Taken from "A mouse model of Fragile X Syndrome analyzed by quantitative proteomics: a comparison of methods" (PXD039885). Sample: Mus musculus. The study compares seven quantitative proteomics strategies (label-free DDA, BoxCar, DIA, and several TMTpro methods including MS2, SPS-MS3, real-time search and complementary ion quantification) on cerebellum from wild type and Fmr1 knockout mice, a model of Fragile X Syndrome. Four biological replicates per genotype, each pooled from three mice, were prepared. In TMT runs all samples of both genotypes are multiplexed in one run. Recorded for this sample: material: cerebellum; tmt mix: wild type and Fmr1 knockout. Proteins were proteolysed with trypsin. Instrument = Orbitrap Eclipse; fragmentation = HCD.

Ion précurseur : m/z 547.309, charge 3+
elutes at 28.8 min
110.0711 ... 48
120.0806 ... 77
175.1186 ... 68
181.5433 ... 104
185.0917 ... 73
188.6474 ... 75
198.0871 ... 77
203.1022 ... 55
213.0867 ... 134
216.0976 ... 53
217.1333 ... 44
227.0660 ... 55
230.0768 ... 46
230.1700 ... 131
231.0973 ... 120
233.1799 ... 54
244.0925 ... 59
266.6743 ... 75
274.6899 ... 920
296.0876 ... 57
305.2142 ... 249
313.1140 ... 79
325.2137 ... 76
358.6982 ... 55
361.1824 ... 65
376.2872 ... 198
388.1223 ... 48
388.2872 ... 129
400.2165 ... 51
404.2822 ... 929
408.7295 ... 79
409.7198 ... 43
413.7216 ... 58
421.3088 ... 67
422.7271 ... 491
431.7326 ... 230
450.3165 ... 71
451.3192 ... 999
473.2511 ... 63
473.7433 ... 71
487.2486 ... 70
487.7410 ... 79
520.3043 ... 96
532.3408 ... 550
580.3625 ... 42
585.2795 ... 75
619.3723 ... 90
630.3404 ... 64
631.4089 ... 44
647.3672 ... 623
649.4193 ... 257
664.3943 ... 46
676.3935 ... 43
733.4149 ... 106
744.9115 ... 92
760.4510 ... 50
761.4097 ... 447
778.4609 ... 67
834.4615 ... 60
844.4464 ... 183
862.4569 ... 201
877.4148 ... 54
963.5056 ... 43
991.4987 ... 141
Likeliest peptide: (+304.21)-VQDNTETPK(+304.21) (very high, 99%)
PTMs: a TMTpro tag on the N-terminus and a TMTpro tag on K9; Molecular formula: C58[13C]14H120N14[15N]4O24; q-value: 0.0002; Protein's organism: Mus musculus; Order not fixed by the main ion series: none
Assigned peaks:
110.0711 ... 48 none
120.0806 ... 77 none
175.1186 ... 68 none
181.5433 ... 104 none
185.0917 ... 73 none
188.6474 ... 75 none
198.0871 ... 77 internal NT-H2O
203.1022 ... 55 internal TE-CO
213.0867 ... 134 internal TE-H2O
216.0976 ... 53 internal NT
217.1333 ... 44 none
227.0660 ... 55 none
230.0768 ... 46 internal DN
230.1700 ... 131 none
231.0973 ... 120 internal TE
233.1799 ... 54 none
244.0925 ... 59 internal QD
266.6743 ... 75 none
274.6899 ... 920 y2++
296.0876 ... 57 none
305.2142 ... 249 tag ion
313.1140 ... 79 none
325.2137 ... 76 y3++
358.6982 ... 55 none
361.1824 ... 65 none
376.2872 ... 198 a1
388.1223 ... 48 none
388.2872 ... 129 none
400.2165 ... 51 none
404.2822 ... 929 b1
408.7295 ... 79 none
409.7198 ... 43 none
413.7216 ... 58 none
421.3088 ... 67 none
422.7271 ... 491 none
431.7326 ... 230 none
450.3165 ... 71 none
451.3192 ... 999 y1
473.2511 ... 63 none
473.7433 ... 71 none
487.2486 ... 70 none
487.7410 ... 79 none
520.3043 ... 96 none
532.3408 ... 550 b2
580.3625 ... 42 none
585.2795 ... 75 none
619.3723 ... 90 a3
630.3404 ... 64 b3-NH3
631.4089 ... 44 y3-H2O
647.3672 ... 623 b3
649.4193 ... 257 y3
664.3943 ... 46 none
676.3935 ... 43 none
733.4149 ... 106 a4
744.9115 ... 92 none
760.4510 ... 50 y4-H2O
761.4097 ... 447 b4
778.4609 ... 67 y4
834.4615 ... 60 a5
844.4464 ... 183 b5-H2O
862.4569 ... 201 b5
877.4148 ... 54 none
963.5056 ... 43 a6
991.4987 ... 141 b6